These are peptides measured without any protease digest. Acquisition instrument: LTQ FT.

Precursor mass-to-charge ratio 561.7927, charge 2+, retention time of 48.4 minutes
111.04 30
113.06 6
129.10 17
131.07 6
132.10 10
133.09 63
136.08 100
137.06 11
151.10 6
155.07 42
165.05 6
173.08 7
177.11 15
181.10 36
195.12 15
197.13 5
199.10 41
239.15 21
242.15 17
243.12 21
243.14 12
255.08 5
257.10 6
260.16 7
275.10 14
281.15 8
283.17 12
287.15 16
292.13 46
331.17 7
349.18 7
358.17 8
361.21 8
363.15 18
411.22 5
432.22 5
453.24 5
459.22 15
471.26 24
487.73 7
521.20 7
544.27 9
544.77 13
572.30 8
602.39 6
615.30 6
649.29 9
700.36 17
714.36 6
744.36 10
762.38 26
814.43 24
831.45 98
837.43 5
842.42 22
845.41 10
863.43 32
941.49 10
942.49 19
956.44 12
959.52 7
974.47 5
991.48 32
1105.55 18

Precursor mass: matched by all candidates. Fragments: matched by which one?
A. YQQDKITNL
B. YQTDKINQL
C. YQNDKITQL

C
Counting the matched b and y ions gives 5 for A, 8 for B and 13 for C.

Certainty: 99%
Assignments:
132.10 → y1
136.08 → immonium Y
242.15 → y2-H2O
243.14 → y2-NH3
260.16 → y2
275.10 → b2-NH3
292.13 → b2
358.17 → int(NDK)
361.21 → y3
432.22 → b7(2+)
471.26 → y8-H2O(2+)
487.73 → b8-NH3(2+)
521.20 → b4
602.39 → y5
649.29 → b5
744.36 → b6-H2O
762.38 → b6
814.43 → y7-NH3
831.45 → y7
845.41 → b7-H2O
863.43 → b7
942.49 → y8-NH3
959.52 → y8
991.48 → b8